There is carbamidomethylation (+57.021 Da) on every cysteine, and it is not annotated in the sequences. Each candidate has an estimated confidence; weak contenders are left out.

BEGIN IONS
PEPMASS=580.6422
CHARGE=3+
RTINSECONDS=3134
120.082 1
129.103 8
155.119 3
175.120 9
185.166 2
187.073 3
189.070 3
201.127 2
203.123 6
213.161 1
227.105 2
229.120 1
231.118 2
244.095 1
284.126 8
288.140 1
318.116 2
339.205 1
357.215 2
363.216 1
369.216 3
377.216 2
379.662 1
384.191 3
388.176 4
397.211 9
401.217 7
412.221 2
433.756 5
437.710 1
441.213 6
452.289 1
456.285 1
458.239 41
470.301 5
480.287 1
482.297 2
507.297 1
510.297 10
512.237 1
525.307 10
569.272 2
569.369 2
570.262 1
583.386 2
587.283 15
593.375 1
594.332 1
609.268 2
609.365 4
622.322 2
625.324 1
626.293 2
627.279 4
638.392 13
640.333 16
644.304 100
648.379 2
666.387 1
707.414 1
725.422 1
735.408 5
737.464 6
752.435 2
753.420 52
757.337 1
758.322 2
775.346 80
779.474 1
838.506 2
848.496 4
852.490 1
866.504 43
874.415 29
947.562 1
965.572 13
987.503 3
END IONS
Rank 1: DLKPAN(deam)ILVMGEGPER, very strong, 99%
Calculated mass: 1738.8924 Da
Share of listed intensity explained: 89%
Bonds covered: 12 of 15
Measured neutral mass: 1738.905 Da
Matched peaks: 644.304 y6, 775.346 y7, 753.420 b7, 866.504 b8, 458.239 y4, 874.415 y8, 640.333 b6, 587.283 y5, 965.572 b9, 510.297 PAN(deam)IL internal, 525.307 b5, 397.211 PAN(deam)I internal, 175.120 y1, 284.126 PAN(deam) internal, 401.217 y3, 203.123 VM-CO internal, 441.213 y4-NH3, 433.756 b8^2, 735.408 b7-H2O, 388.176 y7^2, 848.496 b8-H2O, 609.365 PAN(deam)ILV internal, 627.279 y6-NH3, 384.191 y3-NH3, 987.503 y9, 189.070 MG internal, 187.073 AN(deam) internal, 231.118 VM internal, 626.293 y6-H2O, 318.116 MGE internal, 185.166 LV-CO internal, 201.127 a2, 838.506 a8, 758.322 y7-NH3, 622.322 b6-H2O, 357.215 b3, 569.272 y5-H2O, 377.216 b7^2, 227.105 PE internal, 412.221 KPAN(deam) internal, 947.562 b9-H2O, 725.422 a7, 757.337 y7-H2O, 437.710 y8^2, 339.205 b3-H2O, 229.120 b2, 288.140 VMG internal, 213.161 LV internal, 507.297 b5-H2O, 379.662 y7-NH3^2, 244.095 GEG internal

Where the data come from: Species sampled: Homo sapiens. Digestion of the proteins employed trypsin. Fragmentation was done with HCD.